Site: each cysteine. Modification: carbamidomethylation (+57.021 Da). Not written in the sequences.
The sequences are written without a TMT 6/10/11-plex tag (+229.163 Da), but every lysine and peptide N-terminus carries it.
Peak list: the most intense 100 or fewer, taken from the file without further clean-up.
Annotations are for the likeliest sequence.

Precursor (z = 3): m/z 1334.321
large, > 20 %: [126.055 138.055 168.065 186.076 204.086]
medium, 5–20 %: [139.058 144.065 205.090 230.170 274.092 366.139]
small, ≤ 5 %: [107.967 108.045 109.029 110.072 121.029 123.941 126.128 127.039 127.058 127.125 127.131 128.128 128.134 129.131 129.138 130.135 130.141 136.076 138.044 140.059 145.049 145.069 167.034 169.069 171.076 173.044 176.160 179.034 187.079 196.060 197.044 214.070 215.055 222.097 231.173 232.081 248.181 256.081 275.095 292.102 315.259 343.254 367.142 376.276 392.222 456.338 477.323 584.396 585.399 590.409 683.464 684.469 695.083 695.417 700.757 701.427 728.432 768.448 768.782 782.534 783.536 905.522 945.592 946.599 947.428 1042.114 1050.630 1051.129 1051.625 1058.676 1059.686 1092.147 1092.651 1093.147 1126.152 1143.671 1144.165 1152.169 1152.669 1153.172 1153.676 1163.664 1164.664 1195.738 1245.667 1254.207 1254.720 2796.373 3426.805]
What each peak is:
  376.276 y1 +K
  477.323 y2 +T
  343.254 b1 +L
  456.338 b2 +L
  584.396 b3 +Q
  683.464 b4 +V
  782.534 b5 +V
  945.592 b6 +Y
  1058.676 b7 +L
  138.055 oxonium HexNAc fragment
  144.065 oxonium HexNAc fragment
  168.065 oxonium HexNAc-2H2O
  186.076 oxonium HexNAc-H2O
  204.086 oxonium HexNAc
  366.139 oxonium HexHexNAc
  768.448 Y1+++
  1050.630 Y0++
  1152.169 Y1++
  110.072 Imm-H
  230.170 cleaved tag
  126.128 tag reporter
  127.125 tag reporter
  127.131 tag reporter
  128.128 tag reporter
  128.134 tag reporter
  129.131 tag reporter
  129.138 tag reporter
  130.135 tag reporter
  130.141 tag reporter
  139.058 oxonium HexNAc fragment isotope
  145.069 oxonium HexNAc fragment isotope
  169.069 oxonium HexNAc-2H2O isotope
  187.079 oxonium HexNAc-H2O isotope
  205.090 oxonium HexNAc isotope
  231.173 cleaved tag isotope
  367.142 oxonium HexHexNAc isotope
  585.399 b3 isotope
  684.469 b4 isotope
  768.782 Y1+++ isotope
  783.536 b5 isotope
  946.599 b6 isotope
  1051.129 Y0++ isotope
  1051.625 Y0++ 2nd isotope
  1059.686 b7 isotope
  1152.669 Y1++ isotope
  1153.172 Y1++ 2nd isotope
  1153.676 Y1++ 3rd isotope
Rank 1: LLQVVYLHSNNITK with an N-glycan of about 1899 Da, composition not settled, taking the precursor as the M+2 isotope peak
P(correct): 90%
Observed mass: 3999.941 Da

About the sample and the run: Species sampled: Homo sapiens. The sample: run type: fraction series; material: corneal stroma tissue (surgical lenticule); clinical group: myopia; tmt channels: low myopia (3 pools) and high myopia (3 pools); fraction: fraction 14. Proteins were subjected to digestion with trypsin. Mass spectrometer Q Exactive, fragmentation HCD.